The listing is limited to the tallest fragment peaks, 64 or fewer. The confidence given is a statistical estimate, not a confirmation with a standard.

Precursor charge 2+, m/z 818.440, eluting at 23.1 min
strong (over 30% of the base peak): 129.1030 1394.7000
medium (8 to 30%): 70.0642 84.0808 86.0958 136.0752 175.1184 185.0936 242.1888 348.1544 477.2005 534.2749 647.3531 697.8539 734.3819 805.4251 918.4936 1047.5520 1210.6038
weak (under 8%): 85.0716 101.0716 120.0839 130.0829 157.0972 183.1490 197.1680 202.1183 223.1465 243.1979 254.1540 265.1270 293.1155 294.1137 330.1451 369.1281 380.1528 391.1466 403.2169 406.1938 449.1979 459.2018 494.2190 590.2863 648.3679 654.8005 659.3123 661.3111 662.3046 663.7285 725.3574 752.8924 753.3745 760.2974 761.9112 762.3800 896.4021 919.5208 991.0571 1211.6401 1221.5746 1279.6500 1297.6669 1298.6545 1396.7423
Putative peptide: LKPSYEIASLMLDR
Est. probability: 0.99
PTMs: none
Molecular formula: C73H122N18O22S
Matched intensity: 64%
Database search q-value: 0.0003
Source protein: Triokinase/FMN cyclase (413697, A0A7M7R9E1)
Residues: 278-291
Neutral mass: 1634.865 Da
What each peak is: y12 = 1394.70, y7 = 805.43, int(PSYE) = 477.20, y8 = 918.49, y12++ = 697.85, y1 = 175.12, imm(P) = 70.06, imm(K-NH3) = 84.08, imm(Y) = 136.08, b2 = 242.19, y9 = 1047.55, y6 = 734.38, int(PS) = 185.09, y10 = 1210.60, imm(L/I) = 86.10, y5 = 647.35, int(PSY) = 348.15, y4 = 534.27, int(PSY-H2O) = 330.15, int(PS-CO) = 157.10, y13++ = 761.91, y11 = 1297.67, y11 isotope = 1298.65, y3 = 403.22, int(YE) = 293.12, int(PSYEIA) = 661.31, int(PSYEI) = 590.29, int(YEI) = 406.19, y11-H2O = 1279.65, y13-NH3++ = 753.37, y13-H2O++ = 752.89

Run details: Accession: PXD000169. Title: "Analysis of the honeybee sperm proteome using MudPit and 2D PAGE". Sample organism: Apis mellifera. Experimental condition: material: sperm; time: adult male, 2-3 weeks after emergence; method: MudPIT, strong cation exchange then C18, Agilent QTOF. Proteins were subjected to digestion with trypsin.